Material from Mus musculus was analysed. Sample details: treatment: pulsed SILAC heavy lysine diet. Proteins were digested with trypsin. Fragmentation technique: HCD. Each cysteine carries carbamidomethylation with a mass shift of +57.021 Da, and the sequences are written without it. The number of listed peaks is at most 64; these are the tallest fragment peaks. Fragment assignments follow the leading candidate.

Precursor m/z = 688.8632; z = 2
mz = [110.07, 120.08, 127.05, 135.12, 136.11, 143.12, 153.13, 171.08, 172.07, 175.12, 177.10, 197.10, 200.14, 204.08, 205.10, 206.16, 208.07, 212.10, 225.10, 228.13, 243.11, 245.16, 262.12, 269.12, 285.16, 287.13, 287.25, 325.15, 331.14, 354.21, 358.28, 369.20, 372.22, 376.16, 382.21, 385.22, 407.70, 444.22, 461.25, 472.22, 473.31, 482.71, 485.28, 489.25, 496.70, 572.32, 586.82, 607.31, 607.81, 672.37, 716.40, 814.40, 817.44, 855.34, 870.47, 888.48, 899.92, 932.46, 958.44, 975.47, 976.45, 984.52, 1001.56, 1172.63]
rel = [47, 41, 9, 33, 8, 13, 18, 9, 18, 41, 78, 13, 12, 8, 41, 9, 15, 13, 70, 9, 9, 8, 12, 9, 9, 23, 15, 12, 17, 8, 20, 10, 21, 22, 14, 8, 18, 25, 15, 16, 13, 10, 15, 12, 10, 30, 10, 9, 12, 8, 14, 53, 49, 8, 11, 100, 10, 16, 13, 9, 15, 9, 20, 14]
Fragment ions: 120.08 (immonium F), 135.12 (y1-H2O), 136.11 (y1-NH3), 153.13 (y1), 172.07 (int. GN), 177.10 (a2), 200.14 (int. NI-CO), 205.10 (b2), 206.16 (int. AK[+6.0201]), 228.13 (int. NI), 262.12 (b3), 269.12 (int. ATN-H2O), 285.16 (int. GNI), 287.13 (int. ATN), 287.25 (y2), 358.28 (y3), 376.16 (b4), 461.25 (a5), 472.22 (b5-NH3), 473.31 (y4), 489.25 (b5), 586.82 (y11++), 716.40 (y6), 817.44 (y7), 870.47 (y8-H2O), 888.48 (y8), 1001.56 (y9), 1172.63 (y11)
Rank 1: GFGNIATNEDAK[+6.0201]K[+6.0201]
Match probability: 0.99
Mods: a heavy SILAC label on K12 and a heavy SILAC label on K13; Precursor mass error: -1.2 ppm; Intensity explained: 51%; Cleavages seen: 10 of 12; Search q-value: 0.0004; Species: Mus musculus; Precursor neutral mass: 1375.712 Da; Order not shown by the fragments: G1-F2, N8-E9